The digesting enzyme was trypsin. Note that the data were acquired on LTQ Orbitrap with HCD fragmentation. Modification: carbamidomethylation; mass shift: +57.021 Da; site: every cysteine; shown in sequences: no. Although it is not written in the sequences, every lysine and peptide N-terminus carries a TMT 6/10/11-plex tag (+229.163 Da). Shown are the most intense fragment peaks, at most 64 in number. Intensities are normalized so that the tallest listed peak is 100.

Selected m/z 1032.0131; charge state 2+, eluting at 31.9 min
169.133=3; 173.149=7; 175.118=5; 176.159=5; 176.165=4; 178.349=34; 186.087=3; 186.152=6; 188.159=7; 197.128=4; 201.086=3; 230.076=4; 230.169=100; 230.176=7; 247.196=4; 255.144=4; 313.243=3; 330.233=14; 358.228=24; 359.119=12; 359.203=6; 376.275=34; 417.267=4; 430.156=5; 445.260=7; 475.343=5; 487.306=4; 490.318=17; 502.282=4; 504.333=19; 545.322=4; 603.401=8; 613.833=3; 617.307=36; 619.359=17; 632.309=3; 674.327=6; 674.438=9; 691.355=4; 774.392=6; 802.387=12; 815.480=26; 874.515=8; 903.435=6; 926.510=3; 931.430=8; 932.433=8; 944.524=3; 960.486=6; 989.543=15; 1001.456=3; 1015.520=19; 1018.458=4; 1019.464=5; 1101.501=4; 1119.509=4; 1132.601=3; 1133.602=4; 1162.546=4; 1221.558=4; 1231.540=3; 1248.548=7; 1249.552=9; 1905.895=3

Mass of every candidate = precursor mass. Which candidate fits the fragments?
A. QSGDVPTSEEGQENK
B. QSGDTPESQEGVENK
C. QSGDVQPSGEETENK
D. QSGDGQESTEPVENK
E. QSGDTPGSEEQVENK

Answer: D (QSGDGQESTEPVENK).

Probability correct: 99%
Fragment annotation: 230.076 -> GDG internal, 230.169 -> whole tag, 330.233 -> a1, 358.228 -> b1, 376.275 -> y1, 417.267 -> a2, 430.156 -> DGQE internal, 445.260 -> b2, 490.318 -> y2, 502.282 -> b3, 617.307 -> b4, 619.359 -> y3, 674.327 -> b5, 774.392 -> a6, 802.387 -> b6, 815.480 -> y5, 903.435 -> a7, 926.510 -> y6-H2O, 931.430 -> b7, 932.433 -> b7 M+1, 944.524 -> y6, 1018.458 -> b8, 1019.464 -> b8 M+1, 1101.501 -> b9-H2O, 1119.509 -> b9, 1132.601 -> y8, 1133.602 -> y8 M+1, 1248.548 -> b10, 1249.552 -> b10 M+1